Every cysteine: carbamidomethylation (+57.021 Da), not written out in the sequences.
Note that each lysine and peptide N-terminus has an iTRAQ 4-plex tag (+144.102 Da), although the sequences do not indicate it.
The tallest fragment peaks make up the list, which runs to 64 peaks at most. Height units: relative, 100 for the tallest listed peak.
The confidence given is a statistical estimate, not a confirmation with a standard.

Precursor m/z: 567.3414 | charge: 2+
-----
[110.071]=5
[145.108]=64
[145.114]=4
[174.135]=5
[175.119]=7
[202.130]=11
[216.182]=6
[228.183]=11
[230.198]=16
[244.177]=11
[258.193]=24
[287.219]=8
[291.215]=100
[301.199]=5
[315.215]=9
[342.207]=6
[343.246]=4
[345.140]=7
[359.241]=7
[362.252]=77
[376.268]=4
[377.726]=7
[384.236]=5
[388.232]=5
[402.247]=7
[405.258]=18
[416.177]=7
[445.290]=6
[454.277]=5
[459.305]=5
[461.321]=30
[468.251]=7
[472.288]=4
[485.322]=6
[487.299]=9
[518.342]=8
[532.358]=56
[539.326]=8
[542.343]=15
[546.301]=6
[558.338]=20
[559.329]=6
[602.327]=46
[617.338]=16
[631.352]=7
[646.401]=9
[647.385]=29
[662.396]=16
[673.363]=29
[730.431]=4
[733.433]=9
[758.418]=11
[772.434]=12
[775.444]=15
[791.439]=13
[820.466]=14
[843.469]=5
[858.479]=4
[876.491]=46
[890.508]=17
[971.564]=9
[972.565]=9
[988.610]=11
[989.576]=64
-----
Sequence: LTQDAVAK - 0.99
Formula: C44[13C]6H88N12[15N]2O15
Calculated monoisotopic mass: 1132.6696 Da
Mass error: -1.2 ppm
Share of listed intensity explained: 60%
Source protein: RNA transcription, translation and transport factor protein (RTRAF, Q9CQE8)
Location: 164-171
Protein's organism: Mus musculus
Observed mass: 1132.668 Da
Order taken from the database: none
Annotation: 145.108 = cleaved tag; 230.198 = a1; 258.193 = b1; 291.215 = y1; 345.140 = internal-TQD; 359.241 = b2; 362.252 = y2; 416.177 = internal-TQDA; 459.305 = a3; 461.321 = y3; 487.299 = b3; 532.358 = y4; 558.338 = prec-H2O++; 602.327 = b4; 647.385 = y5; 673.363 = b5; 758.418 = y6-NH3; 772.434 = b6; 775.444 = y6; 843.469 = b7; 858.479 = y7-H2O; 876.491 = y7

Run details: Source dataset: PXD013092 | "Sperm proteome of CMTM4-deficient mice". Sample: Mus musculus. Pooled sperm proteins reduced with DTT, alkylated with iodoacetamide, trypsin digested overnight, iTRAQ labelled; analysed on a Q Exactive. Experimental condition: material: sperm; itraq mix: Cmtm4 knockout and wild type. For digestion, trypsin was used. The experiment used Q Exactive as its mass spectrometer.